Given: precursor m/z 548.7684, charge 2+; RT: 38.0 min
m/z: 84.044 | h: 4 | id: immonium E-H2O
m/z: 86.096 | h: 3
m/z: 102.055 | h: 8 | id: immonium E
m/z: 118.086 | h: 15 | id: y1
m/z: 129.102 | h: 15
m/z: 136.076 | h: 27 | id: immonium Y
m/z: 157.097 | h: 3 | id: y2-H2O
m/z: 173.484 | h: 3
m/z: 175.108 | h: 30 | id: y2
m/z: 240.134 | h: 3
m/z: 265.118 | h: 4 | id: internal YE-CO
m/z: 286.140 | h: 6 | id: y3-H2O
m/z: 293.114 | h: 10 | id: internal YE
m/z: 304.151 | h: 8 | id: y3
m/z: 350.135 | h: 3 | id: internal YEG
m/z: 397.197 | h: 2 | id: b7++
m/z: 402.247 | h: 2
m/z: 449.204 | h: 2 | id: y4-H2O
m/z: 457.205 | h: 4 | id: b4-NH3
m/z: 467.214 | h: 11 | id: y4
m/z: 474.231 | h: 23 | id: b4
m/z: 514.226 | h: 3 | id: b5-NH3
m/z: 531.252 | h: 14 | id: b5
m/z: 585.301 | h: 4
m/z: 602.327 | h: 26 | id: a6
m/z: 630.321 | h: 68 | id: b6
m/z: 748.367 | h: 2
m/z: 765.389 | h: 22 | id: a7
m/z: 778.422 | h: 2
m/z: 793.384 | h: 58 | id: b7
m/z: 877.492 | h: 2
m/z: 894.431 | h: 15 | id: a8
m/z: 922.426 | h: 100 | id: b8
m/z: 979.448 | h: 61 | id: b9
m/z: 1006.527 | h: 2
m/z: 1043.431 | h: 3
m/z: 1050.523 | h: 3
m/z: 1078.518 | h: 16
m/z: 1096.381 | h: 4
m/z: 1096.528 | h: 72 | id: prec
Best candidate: RTTDGVYEGV
Chance of being right: 99%
Modified residues: none
Calculated mass: 1095.5197 Da
Mass error: +2.4 ppm
Species: Homo sapiens
Neutral mass: 1095.522 Da
Order not fixed by the main ion series: R1-D4

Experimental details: Sample: Homo sapiens. HLA-I complexes from SK-N-MC/HLA-A*02:01 cells were immunoprecipitated (bb7.2 then w6/32) and acid-eluted. Peptides were fractionated on monolithic C18 RP-HPLC into pools, then analysed label-free on an Orbitrap Fusion. Recorded for this sample: run type: fraction series; strain: SK-N-MC expressing HLA-A*02:01; material: cells; health: Ewing sarcoma; treatment: untreated; extract: HLA class I peptides (bb7.2 immunoprecipitation); fraction: 3. Peptides analyzed as is, no protease digest. Instrument | Orbitrap Fusion.